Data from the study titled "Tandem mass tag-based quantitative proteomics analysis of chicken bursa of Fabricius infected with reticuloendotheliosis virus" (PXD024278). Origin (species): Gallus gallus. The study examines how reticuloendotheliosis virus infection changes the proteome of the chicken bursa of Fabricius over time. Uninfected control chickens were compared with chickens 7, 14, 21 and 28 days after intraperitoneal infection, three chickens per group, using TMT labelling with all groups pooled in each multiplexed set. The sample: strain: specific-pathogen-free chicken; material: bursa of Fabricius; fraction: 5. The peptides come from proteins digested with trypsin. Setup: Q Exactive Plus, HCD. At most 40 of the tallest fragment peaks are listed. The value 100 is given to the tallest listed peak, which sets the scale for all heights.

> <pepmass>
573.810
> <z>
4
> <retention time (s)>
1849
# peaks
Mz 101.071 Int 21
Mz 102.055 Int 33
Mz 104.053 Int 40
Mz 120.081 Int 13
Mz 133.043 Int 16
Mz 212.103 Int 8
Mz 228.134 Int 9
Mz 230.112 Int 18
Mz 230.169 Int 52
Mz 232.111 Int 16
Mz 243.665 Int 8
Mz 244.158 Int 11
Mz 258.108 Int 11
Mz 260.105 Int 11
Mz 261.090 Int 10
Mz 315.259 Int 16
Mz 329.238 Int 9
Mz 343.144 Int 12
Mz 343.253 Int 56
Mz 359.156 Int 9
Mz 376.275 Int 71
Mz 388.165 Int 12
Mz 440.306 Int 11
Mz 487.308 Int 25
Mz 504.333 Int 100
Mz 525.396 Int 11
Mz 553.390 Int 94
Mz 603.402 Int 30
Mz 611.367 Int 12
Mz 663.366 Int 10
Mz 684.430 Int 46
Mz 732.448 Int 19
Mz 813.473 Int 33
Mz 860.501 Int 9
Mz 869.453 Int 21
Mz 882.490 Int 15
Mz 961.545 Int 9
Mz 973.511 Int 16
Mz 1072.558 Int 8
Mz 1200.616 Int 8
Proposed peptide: (tmt)-LPLMEC(cam)VQMTQEVQK(tmt)
Conf.: 99%
Chemical formula: C93[13C]8H172N22[15N]2O29S3
Monoisotopic mass: 2291.2093 Da
Bonds covered: 12 of 14
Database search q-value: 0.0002
Explained peaks:
* 101.071 = Imm-Q
* 102.055 = Imm-E
* 104.053 = Imm-M
* 133.043 = Imm-C(cam)
* 212.103 = internal-TQ-H2O
* 228.134 = internal-VQ
* 230.112 = internal-TQ
* 230.169 = intact tag
* 232.111 = internal-C(cam)V-CO
* 244.158 = y2-NH3++
* 258.108 = internal-QE
* 260.105 = internal-C(cam)V
* 261.090 = internal-ME
* 315.259 = a1
* 343.253 = b1
* 359.156 = internal-TQE
* 376.275 = y1
* 388.165 = internal-C(cam)VQ
* 440.306 = b2
* 487.308 = y2-NH3
* 504.333 = y2
* 525.396 = a3
* 553.390 = b3
* 603.402 = y3
* 684.430 = b4
* 732.448 = y4
* 813.473 = b5
* 860.501 = y5
* 961.545 = y6
* 973.511 = b6